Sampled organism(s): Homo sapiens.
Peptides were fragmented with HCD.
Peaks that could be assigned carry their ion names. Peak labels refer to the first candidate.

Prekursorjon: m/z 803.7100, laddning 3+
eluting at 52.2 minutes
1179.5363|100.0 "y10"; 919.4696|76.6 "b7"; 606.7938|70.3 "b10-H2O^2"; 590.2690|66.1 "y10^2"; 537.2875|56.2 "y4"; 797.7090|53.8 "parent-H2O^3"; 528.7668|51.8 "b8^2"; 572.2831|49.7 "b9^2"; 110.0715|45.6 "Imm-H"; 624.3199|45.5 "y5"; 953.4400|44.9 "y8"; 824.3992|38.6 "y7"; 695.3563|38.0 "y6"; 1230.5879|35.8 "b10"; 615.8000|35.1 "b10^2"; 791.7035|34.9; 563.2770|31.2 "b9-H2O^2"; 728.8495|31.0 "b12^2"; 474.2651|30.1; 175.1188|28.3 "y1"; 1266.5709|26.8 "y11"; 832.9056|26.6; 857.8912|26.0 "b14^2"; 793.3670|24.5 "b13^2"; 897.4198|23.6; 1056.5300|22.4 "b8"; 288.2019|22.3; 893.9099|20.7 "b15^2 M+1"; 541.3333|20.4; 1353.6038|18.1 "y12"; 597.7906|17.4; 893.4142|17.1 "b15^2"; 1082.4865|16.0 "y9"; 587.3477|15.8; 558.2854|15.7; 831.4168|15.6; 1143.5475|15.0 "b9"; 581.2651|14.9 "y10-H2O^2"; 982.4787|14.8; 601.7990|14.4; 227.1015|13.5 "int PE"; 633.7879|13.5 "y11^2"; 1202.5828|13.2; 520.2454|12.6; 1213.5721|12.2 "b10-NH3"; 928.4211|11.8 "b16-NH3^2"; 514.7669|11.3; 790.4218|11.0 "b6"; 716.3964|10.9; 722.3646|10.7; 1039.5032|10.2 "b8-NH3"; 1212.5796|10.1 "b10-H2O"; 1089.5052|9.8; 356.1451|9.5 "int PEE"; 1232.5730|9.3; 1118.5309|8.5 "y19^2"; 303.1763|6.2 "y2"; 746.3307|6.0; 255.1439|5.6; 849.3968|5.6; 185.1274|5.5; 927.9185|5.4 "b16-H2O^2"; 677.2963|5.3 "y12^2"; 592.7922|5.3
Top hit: [Acetyl]-MLFRLSEHSSPEEEASPHQR (99%)
Calculated monoisotopic mass: 2408.1179 Da; Precursor error: -4.0 ppm; Backbone bonds with an ion: 14 of 19; Precursor neutral mass: 2408.108 Da